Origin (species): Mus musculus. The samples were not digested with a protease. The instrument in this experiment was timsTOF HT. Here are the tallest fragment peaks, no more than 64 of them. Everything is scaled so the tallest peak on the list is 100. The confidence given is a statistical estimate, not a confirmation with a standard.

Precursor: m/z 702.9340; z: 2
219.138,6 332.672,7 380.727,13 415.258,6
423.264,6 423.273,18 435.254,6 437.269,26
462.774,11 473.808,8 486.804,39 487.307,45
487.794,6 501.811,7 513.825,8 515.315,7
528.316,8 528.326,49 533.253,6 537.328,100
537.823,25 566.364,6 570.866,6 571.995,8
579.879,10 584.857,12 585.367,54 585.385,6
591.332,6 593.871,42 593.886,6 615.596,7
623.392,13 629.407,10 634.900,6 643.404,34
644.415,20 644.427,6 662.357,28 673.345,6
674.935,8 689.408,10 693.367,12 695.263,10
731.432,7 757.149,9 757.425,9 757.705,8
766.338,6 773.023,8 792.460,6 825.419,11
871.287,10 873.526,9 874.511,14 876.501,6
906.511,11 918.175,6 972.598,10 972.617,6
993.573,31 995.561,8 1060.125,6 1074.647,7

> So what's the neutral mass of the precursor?
Computed: 1403.853 Da. Method: (m/z − 1.00728) × 2.

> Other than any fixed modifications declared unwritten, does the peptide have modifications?
None.

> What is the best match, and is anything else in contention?
GLLKPGGHLVTLVT
Confidence in the match: very strong

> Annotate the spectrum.
y2	219.138
b8²⁺	380.727
y4-H2O	415.258
b9²⁺	437.269
b10²⁺	486.804
b10²⁺+i	487.307
b11-H2O²⁺	528.326
b11²⁺	537.328
b6	566.364
b12-H2O²⁺	584.857
b12²⁺	593.871
b7	623.392
b13-NH3²⁺	634.900
b13²⁺	643.404
b9	873.526
b10	972.598
y10	993.573

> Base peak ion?
You are looking at b11²⁺ at m/z 537.328, which corresponds to the first 11 residues (GLLKPGGHLVT), charge 2+.

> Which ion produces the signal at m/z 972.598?
Identity of m/z 972.598: b10 - the first 10 residues (GLLKPGGHLV), charge 1+.